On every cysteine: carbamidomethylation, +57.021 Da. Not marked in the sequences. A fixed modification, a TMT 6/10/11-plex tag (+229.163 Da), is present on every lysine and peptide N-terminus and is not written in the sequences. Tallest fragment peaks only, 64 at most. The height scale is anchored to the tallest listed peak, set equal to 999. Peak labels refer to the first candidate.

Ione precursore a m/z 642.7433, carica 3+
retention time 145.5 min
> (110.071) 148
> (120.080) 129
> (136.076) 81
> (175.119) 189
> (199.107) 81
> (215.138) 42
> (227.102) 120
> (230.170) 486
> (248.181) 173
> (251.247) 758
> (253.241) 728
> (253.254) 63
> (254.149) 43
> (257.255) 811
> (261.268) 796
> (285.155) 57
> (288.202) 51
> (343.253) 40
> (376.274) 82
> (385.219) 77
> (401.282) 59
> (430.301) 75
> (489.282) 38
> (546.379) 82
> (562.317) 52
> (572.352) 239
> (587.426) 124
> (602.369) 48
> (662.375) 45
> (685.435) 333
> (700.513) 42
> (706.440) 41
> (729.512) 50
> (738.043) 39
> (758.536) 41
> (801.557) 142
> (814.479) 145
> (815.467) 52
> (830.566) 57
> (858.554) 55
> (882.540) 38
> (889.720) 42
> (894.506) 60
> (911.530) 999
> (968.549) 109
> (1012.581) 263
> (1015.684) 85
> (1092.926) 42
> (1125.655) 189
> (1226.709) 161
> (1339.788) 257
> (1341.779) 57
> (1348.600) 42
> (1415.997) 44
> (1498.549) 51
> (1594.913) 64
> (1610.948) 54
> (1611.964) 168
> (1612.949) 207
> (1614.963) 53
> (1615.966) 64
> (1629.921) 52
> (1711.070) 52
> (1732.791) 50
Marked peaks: 175.119 -> y1, 288.202 -> y2, 572.352 -> y5, 685.435 -> y6, 814.479 -> y7, 911.530 -> y8, 1012.581 -> y9, 1125.655 -> y10, 1226.709 -> y11, 1339.788 -> y12, 587.426 -> b1, 700.513 -> b2, 801.557 -> b3, 401.282 -> b3^2, 1015.684 -> b5, 706.440 -> b9^2, 385.219 -> y3-NH3, 894.506 -> y8-NH3, 285.155 -> internal-GLN, 230.170 -> whole tag
Best candidate: KITLTPEIGLNLR
Match probability: 0.99
Modifications: only the fixed ones | Molecular formula: C82[13C]8H158N20[15N]2O23 | Theoretical neutral mass: 1925.2079 Da | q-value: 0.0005 | Neutral mass: 1925.208 Da

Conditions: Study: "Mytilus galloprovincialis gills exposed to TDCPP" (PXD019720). Species: Mytilus galloprovincialis. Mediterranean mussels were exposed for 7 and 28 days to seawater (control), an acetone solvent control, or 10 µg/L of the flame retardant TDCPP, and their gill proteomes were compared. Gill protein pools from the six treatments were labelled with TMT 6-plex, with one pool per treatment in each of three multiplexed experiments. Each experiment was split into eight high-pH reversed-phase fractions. The sample: run type: fraction series; material: gills; mixed conditions: control, solvent control (acetone) and TDCPP 10 µg/L at 7 and 28 days; extract: high pH reversed-phase peptide fraction; fraction: fraction 8. The peptides result from digestion with trypsin. Instrument of acquisition: LTQ Orbitrap Elite.